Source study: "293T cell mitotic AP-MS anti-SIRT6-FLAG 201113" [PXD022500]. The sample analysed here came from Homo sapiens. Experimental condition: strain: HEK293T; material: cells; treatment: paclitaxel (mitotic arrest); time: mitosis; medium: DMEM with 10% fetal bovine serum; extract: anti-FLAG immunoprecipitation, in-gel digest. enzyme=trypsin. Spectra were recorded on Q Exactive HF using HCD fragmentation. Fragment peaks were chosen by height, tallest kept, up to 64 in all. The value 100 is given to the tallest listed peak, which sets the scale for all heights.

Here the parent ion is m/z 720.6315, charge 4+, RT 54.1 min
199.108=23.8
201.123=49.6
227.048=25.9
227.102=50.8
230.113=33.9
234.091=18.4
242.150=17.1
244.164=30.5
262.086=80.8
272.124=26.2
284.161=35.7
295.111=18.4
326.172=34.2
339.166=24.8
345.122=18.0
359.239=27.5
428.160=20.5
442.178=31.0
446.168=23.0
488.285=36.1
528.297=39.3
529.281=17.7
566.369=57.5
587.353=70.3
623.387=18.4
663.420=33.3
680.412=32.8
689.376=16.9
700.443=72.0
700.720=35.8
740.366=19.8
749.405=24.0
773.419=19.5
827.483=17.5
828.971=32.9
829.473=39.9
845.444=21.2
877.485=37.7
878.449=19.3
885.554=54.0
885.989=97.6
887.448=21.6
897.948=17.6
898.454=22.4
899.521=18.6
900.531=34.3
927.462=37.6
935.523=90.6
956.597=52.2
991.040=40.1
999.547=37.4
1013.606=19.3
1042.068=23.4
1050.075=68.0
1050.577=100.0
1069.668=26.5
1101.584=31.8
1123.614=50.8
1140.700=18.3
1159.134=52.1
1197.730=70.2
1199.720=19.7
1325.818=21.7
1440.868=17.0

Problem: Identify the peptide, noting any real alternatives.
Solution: TC[Carbamidomethyl]TTVAFTQVNSEDKGALAK[Carbamidomethyl]LVEAIR
Confidence: 0.90
Could also be: nothing close

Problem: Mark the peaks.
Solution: 1050.577 is y19++ isotope, 885.989 is y16++, 935.523 is y17++, 262.086 is b2+, 700.443 is y6+, 587.353 is y5+, 1197.730 is y11+, 1050.075 is y19++, 885.554 is y7+, 956.597 is y8+, 1159.134 is y21++, 1123.614 is y20++, 201.123 is int(TV), 991.040 is y18-NH3++, 829.473 is y15++ isotope, 877.485 is y16-NH3++, 999.547 is y18++, 488.285 is y4+, 230.113 is int(TQ), 663.420 is y12++, 828.971 is y15++, 359.239 is y3+, 1069.668 is y9+, 749.405 is y20+++, 446.168 is b4-H2O+, 1325.818 is y12+, 234.091 is a2+, 1140.700 is y10+, 345.122 is b3-H2O+, 242.150 is int(GAL), 1440.868 is y13+

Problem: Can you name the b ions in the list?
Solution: b2.

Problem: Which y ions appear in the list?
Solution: y3, y4, y5, y6, y7, y8, y9, y10, y11, y12, y13, y15, y16, y17, y18, y19, y20 and y21.

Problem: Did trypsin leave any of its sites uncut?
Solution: Total missed: 1 (after K15).